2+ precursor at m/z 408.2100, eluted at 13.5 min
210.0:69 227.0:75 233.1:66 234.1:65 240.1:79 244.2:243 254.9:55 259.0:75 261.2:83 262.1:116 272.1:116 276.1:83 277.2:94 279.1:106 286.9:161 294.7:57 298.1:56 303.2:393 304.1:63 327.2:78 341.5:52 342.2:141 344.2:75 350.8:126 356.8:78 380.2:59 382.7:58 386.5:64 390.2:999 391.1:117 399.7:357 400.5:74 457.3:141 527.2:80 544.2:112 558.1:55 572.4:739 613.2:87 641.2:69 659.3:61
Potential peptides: no reliable match

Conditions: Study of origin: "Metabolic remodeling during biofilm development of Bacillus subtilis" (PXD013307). The sample derives from Bacillus subtilis subsp. subtilis NCIB 3610 = ATCC 6051 = DSM 10. Conditions of this sample: strain: NCIB 3610; material: pellicle biofilm cells; time: 28 h. Protein cleavage by trypsin. Which fragmentation method? HCD. The fragment scans are low resolution (about ±0.5 m/z).